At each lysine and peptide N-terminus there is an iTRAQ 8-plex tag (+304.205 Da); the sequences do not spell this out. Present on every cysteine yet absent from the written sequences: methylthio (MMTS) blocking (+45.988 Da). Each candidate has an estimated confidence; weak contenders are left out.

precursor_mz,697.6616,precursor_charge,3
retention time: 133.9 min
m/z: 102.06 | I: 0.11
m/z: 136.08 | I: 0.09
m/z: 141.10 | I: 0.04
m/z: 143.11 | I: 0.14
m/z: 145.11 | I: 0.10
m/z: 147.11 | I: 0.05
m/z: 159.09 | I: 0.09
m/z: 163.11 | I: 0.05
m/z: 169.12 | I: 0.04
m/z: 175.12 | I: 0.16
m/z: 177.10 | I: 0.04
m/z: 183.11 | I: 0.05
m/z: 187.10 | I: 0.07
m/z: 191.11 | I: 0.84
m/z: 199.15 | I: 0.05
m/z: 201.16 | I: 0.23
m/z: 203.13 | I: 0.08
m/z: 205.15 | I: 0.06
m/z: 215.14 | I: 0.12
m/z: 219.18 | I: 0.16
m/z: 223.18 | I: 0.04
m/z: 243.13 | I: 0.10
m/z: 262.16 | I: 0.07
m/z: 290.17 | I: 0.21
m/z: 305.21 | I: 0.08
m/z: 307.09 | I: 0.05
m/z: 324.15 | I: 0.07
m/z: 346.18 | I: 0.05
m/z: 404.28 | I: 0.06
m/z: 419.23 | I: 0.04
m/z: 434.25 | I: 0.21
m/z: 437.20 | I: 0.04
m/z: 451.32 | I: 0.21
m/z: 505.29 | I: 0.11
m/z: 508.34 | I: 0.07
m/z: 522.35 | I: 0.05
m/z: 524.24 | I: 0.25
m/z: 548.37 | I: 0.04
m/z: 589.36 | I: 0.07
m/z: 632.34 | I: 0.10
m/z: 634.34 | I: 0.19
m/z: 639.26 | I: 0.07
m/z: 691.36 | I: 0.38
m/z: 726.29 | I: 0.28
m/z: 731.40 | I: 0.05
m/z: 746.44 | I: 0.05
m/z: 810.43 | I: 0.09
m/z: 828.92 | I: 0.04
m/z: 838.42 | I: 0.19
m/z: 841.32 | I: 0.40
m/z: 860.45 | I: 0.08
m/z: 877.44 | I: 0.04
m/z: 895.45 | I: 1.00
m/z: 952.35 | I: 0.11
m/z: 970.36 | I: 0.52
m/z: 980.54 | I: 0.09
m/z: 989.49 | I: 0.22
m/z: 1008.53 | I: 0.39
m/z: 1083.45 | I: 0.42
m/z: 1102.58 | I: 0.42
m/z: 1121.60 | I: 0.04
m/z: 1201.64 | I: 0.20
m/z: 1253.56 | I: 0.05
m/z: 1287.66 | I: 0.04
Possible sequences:
- EAEGFGIIEDSDSLCR [very strong, 99%]
Modifications: only the fixed ones; Formula: C80[13C]7H139N22[15N]O32S2; Calculated monoisotopic mass: 2089.9603 Da; Precursor error: +1.3 ppm; Intensity explained: 54%; Bonds covered: 14 of 15; Measured neutral mass: 2089.963 Da
Explained peaks:
895.45 b(6)
970.36 y(8)
1083.45 y(9)
841.32 y(7)
1008.53 b(7)
691.36 b(4)
726.29 y(6)
524.24 y(4)
434.25 b(1)
634.34 b(3)
838.42 b(5)
175.12 y(1)
215.14 int. IE-CO
505.29 b(2)
952.35 y(8)-H2O
243.13 int. IE
810.43 a(5)
980.54 a(7)
305.21 whole tag
639.26 y(5)
307.09 y(2)-NH3
1253.56 y(11)
437.20 y(3)
877.44 b(6)-H2O
1121.60 b(8)

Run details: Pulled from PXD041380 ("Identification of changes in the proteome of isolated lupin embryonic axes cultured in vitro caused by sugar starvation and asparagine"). The study covers Lupinus albus and Lupinus mutabilis. Conditions of this sample: material: embryonic axes; time: 96 h in vitro culture; medium: Heller medium. Protease for the digest: trypsin. The measurements were made on Q Exactive.